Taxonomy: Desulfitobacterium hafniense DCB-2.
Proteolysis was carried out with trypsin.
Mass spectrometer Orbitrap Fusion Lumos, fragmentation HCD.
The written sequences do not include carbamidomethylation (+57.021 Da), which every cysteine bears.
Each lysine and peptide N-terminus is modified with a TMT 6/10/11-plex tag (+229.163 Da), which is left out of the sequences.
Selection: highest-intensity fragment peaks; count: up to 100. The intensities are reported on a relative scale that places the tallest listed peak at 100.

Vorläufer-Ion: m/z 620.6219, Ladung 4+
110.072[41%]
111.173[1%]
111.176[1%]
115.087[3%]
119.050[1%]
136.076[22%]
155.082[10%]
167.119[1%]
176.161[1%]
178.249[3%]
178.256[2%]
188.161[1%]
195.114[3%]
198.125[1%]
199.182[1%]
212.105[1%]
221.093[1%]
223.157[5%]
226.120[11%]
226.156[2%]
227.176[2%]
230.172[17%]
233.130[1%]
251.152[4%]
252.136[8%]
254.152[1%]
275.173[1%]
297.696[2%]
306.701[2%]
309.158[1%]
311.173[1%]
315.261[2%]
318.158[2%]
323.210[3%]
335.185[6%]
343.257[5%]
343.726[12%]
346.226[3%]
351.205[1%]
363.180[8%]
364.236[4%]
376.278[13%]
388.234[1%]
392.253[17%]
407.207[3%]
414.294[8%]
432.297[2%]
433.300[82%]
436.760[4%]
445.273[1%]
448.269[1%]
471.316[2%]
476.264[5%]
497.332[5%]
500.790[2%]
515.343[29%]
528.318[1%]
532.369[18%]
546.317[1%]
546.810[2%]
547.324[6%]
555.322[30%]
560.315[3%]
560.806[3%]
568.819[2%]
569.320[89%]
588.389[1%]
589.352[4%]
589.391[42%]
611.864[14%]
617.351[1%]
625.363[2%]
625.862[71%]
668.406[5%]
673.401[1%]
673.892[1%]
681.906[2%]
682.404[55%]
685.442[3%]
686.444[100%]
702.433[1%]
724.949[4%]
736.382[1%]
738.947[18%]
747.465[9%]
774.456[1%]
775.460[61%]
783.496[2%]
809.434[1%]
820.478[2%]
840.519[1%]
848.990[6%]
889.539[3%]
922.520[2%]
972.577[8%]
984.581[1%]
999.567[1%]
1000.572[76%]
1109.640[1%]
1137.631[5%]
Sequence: LATPYPQHIIIYGPPGVGK (prob. 0.99)
Modifications: only the fixed ones | Molecular formula: C113[13C]8H189N25[15N]2O28 | Calculated mass: 2478.4404 Da | Bond coverage: 16 of 18 | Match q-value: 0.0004 | Protein match: endopeptidase La (Dhaf_4930, B8G0I8) | Residues: 212-230 | Neutral mass: 2478.458 Da | Residues the ladder does not order: P4-Y5, P6-Q7
What each peak is: y1 376.278 | y2 433.300 | y3 532.369 | y4 589.391 | y5 686.444 | y5^2+ 343.726 | y6 783.496 | y6^2+ 392.253 | y7 840.519 | b1 343.257 | b2 414.294 | b3 515.343 | b5 775.460 | b7 1000.572 | b8 1137.631 | b8^2+ 569.320 | b9^2+ 625.862 | b10^2+ 682.404 | b11^2+ 738.947 | b12^2+ 820.478 | b13^2+ 848.990 | b3-H2O 497.332 | b8-H2O^2+ 560.315 | b8-NH3^2+ 560.806 | b9-NH3^2+ 617.351 | b10-H2O^2+ 673.401 | b10-NH3^2+ 673.892 | a1 315.261 | a5 747.465 | a7 972.577 | a8 1109.640 | internal-GP 155.082 | internal-PP-CO 167.119 | internal-PP 195.114 | internal-PQ-CO 198.125 | internal-II-CO 199.182 | internal-YG 221.093 | internal-HI-CO 223.157 | internal-PQ 226.120 | internal-II 227.176 | internal-HI 251.152 | internal-GPP 252.136 | internal-PGV 254.152 | internal-GPPG 309.158 | internal-PGVG 311.173 | internal-PPGV 351.205 | internal-PQH 363.180 | internal-HII 364.236 | internal-PQHI 476.264 | internal-PQHII 589.352 | internal-PQHIII 702.433 | internal-PYPQHI 736.382 | imm H 110.072 | imm Y 136.076 | whole tag 230.172